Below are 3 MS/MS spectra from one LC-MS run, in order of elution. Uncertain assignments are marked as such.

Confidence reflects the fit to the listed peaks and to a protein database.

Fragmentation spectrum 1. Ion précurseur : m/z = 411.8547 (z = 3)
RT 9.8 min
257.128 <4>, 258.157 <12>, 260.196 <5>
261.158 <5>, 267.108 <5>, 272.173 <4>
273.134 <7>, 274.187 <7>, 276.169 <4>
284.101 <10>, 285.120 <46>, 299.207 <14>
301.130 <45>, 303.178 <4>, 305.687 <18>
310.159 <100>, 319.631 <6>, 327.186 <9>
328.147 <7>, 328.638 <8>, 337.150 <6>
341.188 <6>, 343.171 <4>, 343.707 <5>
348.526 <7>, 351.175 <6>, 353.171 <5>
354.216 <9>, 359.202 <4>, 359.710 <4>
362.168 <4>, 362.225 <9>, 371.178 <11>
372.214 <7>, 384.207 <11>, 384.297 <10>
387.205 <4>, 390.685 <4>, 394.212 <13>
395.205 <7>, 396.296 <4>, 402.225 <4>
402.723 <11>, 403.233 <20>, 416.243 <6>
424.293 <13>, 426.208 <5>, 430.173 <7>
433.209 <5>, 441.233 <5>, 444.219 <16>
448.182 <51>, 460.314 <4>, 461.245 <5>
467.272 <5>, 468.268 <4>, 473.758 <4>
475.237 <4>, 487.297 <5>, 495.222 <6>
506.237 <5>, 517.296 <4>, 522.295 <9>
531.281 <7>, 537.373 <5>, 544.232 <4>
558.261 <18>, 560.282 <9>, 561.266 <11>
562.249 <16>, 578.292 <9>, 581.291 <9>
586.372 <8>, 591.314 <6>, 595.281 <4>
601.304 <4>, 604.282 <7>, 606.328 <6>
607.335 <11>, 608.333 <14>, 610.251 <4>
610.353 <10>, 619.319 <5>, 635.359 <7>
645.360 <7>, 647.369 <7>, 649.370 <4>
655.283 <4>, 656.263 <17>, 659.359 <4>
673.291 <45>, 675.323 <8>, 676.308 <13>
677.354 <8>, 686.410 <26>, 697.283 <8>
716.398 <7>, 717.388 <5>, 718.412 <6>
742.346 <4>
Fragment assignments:
m/z 285.120: y2 +HE
m/z 448.182: y3 +Y
m/z 561.266: y4 +L
m/z 258.157: b2 +TR
m/z 444.219: b4 +EG
m/z 558.261: b5 +N
m/z 673.291: b6 +D
m/z 337.150: b6^2+
m/z 267.108: y2-18
m/z 430.173: y3-18
m/z 426.208: b4-18
m/z 655.283: b6-18
m/z 656.263: b6-17
m/z 328.147: b6-18^2+
m/z 328.638: b6-17^2+
m/z 359.202: a3
m/z 343.171: int REG
Possible sequences:
  TREGNDLYHE - secure
Modified residues: none
Species: Myxococcus xanthus

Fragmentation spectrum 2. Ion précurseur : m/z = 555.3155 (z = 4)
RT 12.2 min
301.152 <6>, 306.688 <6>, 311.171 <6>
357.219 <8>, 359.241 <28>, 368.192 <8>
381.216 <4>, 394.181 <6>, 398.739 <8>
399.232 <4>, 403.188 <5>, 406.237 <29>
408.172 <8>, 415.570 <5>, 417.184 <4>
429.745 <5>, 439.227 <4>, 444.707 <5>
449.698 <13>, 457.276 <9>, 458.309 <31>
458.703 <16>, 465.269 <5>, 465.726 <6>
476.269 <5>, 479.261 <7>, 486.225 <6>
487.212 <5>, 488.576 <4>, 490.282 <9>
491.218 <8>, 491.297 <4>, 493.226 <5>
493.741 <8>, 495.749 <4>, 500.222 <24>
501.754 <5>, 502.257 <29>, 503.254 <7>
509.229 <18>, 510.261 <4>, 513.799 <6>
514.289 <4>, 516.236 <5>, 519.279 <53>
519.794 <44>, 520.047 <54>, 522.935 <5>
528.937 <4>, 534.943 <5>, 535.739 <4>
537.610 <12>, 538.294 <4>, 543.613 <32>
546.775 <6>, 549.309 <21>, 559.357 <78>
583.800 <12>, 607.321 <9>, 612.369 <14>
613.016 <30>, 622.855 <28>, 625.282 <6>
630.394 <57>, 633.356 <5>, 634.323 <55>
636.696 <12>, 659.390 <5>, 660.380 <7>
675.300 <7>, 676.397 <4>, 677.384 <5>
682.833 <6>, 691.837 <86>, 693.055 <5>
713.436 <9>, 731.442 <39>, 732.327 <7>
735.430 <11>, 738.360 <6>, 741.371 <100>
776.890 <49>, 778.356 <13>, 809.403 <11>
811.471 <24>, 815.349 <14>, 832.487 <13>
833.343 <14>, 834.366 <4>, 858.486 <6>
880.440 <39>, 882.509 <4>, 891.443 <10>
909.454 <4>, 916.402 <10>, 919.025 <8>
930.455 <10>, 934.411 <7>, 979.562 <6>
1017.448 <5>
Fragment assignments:
m/z 457.276: y5
m/z 811.471: y8 +PEK
m/z 406.237: y8^2+
m/z 882.509: y9 +A
m/z 979.562: y10 +P
m/z 490.282: y10^2+
m/z 622.855: y13^2+ +PPA
m/z 415.570: y13^3+
m/z 735.430: y15^2+ +PK
m/z 919.025: y19^2+
m/z 613.016: y19^3+
m/z 636.696: y20^3+ +A
m/z 660.380: y21^3+ +A
m/z 519.794: y22^4+ +P
m/z 311.171: b4
m/z 479.261: b6 +AP
m/z 520.047: y22^4+ iso1
Possible sequences:
  AAPAAPAAQPKPPAPAPEKPAAAK - favoured

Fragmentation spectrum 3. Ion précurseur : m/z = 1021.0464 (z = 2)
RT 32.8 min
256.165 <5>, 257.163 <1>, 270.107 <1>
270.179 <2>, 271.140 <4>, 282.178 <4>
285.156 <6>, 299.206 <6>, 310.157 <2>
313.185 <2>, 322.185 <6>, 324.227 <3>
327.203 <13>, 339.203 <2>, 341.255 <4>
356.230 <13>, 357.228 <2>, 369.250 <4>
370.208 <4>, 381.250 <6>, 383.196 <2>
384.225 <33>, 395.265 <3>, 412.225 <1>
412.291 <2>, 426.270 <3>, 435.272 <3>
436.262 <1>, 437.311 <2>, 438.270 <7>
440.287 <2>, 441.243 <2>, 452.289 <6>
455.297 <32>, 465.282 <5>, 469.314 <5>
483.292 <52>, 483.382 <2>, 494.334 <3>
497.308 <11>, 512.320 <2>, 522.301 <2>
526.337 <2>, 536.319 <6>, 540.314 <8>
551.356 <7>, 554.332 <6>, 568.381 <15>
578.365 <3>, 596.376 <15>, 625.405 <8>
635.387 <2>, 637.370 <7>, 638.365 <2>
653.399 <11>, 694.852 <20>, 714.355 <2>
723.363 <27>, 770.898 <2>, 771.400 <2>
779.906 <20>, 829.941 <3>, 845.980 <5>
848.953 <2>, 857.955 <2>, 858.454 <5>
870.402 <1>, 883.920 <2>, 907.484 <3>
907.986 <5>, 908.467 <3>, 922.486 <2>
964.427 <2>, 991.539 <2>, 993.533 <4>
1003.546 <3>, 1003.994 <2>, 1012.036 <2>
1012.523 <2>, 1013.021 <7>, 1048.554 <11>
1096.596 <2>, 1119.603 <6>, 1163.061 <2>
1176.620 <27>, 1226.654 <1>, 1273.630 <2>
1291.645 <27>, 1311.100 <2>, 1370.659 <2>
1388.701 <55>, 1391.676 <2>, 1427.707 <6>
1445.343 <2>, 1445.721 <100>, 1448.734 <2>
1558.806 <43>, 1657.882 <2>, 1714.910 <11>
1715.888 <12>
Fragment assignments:
m/z 322.185: y2 +FR
m/z 435.272: y3 +L
m/z 536.319: y4 +T
m/z 637.370: y5 +T
m/z 991.539: y6 +K[Biotin]
m/z 1048.554: y7 +G
m/z 1119.603: y8 +A
m/z 1176.620: y9 +G
m/z 1291.645: y10 +N[Deamidated]
m/z 1388.701: y11 +P
m/z 694.852: y11^2+
m/z 1445.721: y12 +G
m/z 723.363: y12^2+
m/z 1558.806: y13 +I
m/z 779.906: y13^2+
m/z 1657.882: y14 +V
m/z 1714.910: y15 +G
m/z 857.955: y15^2+
m/z 907.484: y16^2+ +V
m/z 327.203: b4
m/z 384.225: b5 +G
m/z 483.292: b6 +V
m/z 596.376: b7 +I
m/z 653.399: b8 +G
m/z 993.533: b12
m/z 1273.630: y10-18
m/z 1427.707: y12-18
m/z 714.355: y12-18^2+
m/z 770.898: y13-18^2+
m/z 771.400: y13-17^2+
m/z 848.953: y15-18^2+
m/z 465.282: b6-18
m/z 578.365: b7-18
m/z 635.387: b8-18
m/z 299.206: a4
m/z 356.230: a5
m/z 455.297: a6
m/z 568.381: a7
m/z 625.405: a8
m/z 1012.036: precursor-18^2+
m/z 256.165: int VGV
m/z 270.107: int GPN[Deamidated]
m/z 270.179: int GIV
m/z 369.250: int IVGV
m/z 383.196: int IGPN[Deamidated]
m/z 907.986: y16^2+ iso1
Possible sequences:
  GGIVGVIGPN[Deamidated]GAGK[Biotin]TTLFR - probable
Modified residues: deamidation on N10 and biotinylation on K14

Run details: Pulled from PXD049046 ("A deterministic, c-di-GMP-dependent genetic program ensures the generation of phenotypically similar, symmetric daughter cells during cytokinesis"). In terms of species, the sample is from Myxococcus xanthus. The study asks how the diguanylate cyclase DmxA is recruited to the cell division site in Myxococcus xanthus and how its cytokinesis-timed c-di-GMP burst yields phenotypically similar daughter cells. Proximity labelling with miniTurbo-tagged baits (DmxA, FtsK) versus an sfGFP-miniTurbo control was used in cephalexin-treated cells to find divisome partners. Recorded for this sample: material: cells; treatment: biotin 100 µM and cephalexin 35 µg/ml; time: 4 h; medium: 1% CTT liquid medium; extract: streptavidin enrichment of biotinylated proteins, on-bead tryptic digest. Proteins were proteolysed with trypsin. Fragmentation was carried out by HCD, with Orbitrap Exploris 480 as the instrument.